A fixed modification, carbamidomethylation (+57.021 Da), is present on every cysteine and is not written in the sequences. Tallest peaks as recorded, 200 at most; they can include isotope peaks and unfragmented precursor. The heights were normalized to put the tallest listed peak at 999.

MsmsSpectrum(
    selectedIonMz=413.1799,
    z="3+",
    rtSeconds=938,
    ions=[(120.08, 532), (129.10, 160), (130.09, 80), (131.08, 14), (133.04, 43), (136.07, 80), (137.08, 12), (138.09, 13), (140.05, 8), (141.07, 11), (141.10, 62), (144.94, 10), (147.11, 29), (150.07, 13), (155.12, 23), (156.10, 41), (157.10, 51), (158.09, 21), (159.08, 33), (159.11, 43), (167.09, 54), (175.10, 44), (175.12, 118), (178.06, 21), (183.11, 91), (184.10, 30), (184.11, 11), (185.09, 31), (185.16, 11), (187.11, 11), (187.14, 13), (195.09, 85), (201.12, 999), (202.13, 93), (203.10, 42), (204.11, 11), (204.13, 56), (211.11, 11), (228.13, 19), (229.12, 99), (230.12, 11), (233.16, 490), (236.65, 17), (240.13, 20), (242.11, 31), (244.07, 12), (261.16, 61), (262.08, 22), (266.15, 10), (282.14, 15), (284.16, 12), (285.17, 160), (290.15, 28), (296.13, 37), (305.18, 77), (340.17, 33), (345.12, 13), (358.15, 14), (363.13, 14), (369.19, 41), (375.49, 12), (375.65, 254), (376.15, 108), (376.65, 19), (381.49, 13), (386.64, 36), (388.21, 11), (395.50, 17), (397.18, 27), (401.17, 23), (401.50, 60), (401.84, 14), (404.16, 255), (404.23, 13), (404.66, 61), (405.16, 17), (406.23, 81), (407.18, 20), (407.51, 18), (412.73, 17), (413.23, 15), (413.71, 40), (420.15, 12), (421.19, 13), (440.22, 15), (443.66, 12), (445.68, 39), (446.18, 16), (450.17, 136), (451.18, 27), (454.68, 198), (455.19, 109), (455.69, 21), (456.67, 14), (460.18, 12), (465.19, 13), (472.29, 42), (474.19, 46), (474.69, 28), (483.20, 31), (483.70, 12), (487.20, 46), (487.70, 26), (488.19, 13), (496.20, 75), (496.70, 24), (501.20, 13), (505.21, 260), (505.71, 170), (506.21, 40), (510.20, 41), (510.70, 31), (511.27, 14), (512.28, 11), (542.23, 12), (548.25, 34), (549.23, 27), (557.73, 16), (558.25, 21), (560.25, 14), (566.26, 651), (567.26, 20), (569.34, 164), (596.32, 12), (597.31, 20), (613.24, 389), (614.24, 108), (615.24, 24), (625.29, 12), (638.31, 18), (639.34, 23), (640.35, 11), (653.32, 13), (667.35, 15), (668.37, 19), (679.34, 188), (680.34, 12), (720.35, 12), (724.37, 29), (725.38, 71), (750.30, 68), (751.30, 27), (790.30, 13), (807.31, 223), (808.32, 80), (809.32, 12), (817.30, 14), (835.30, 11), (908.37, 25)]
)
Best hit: DLTTGHYCDR 99%
Mods: only the fixed ones; Elemental formula: C50H76N16O19S; Calculated monoisotopic mass: 1236.5193 Da; Residues the ladder does not order: D1-L2, D9-R10
Identified fragments:
m/z 131.08: internal TG-CO
m/z 133.04: Imm-C(cam)
m/z 136.07: Imm-Y
m/z 137.08: Imm-Y iso1
m/z 141.07: internal TG-H2O
m/z 158.09: y1-NH3
m/z 159.08: internal TG
m/z 167.09: internal GH-CO
m/z 185.09: internal TT-H2O
m/z 195.09: internal GH
m/z 201.12: a2
m/z 202.13: a2 iso1
m/z 203.10: internal TT
m/z 211.11: b2-H2O
m/z 229.12: b2
m/z 230.12: b2 iso1
m/z 290.15: y2
m/z 296.13: internal TGH
m/z 358.15: internal GHY
m/z 375.65: y5²⁺
m/z 376.15: y5²⁺ iso1
m/z 376.65: y5²⁺ iso2
m/z 397.18: internal TTGH
m/z 404.16: y6²⁺
m/z 404.66: y6²⁺ iso1
m/z 405.16: y6²⁺ iso2
m/z 407.18: parent-H2O³⁺
m/z 407.51: parent-H2O³⁺ iso1
m/z 445.68: y7-H2O²⁺
m/z 446.18: y7-H2O²⁺ iso1
m/z 450.17: y3
m/z 451.18: y3 iso1
m/z 454.68: y7²⁺
m/z 455.19: y7²⁺ iso1
m/z 455.69: y7²⁺ iso2
m/z 496.20: y8-H2O²⁺
m/z 496.70: y8-H2O²⁺ iso1
m/z 505.21: y8²⁺
m/z 505.71: y8²⁺ iso1
m/z 506.21: y8²⁺ iso2
m/z 613.24: y4
m/z 614.24: y4 iso1
m/z 615.24: y4 iso2
m/z 625.29: b6
m/z 750.30: y5
m/z 751.30: y5 iso1
m/z 790.30: y6-NH3
m/z 807.31: y6
m/z 808.32: y6 iso1
m/z 809.32: y6 iso2
m/z 908.37: y7

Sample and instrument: This sample is of Caenorhabditis elegans origin. Conditions of this sample: material: embryos; treatment: heat stress (26 °C); extract: GFP-Trap immunoprecipitation. The digest was prepared with trypsin. Mass spectrometer: Orbitrap Exploris 480. Fragmentation method: HCD.